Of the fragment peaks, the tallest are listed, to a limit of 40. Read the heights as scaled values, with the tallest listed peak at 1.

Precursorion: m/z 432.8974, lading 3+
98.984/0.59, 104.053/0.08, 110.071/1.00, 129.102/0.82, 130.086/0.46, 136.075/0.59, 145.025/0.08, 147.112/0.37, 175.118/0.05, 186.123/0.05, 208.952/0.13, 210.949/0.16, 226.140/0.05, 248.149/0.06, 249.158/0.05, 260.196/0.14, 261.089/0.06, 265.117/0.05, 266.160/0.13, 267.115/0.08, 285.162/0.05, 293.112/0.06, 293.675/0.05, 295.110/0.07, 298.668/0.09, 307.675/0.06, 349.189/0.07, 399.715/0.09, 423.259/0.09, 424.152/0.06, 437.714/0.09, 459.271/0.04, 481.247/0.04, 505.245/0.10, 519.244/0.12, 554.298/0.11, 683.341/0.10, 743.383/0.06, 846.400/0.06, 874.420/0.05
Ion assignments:
104.053	imm(M)
110.071	imm(H)
129.102	y1-18
130.086	y1-17
136.075	imm(Y)
147.112	y1
186.123	KG internal
226.140	b4^2
248.149	b2-18
260.196	y2
261.089	EM internal
265.117	YE-28 internal
266.160	b2
267.115	MY-28 internal
293.112	YE internal
295.110	MY internal
298.668	b5-18^2
307.675	b5^2
423.259	y3
424.152	YEM internal
437.714	b7^2
519.244	b8^2
554.298	y4
683.341	y5
743.383	b6
846.400	y6
874.420	b7
Best candidate: HKGKYEMYLK
ID confidence: 99%
Not ruled out: none close
Modifications: none; Theoretical neutral mass: 1295.6696 Da; Mass error: +0.6 ppm; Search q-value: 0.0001; Neutral mass: 1295.670 Da

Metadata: Cleaved with trypsin.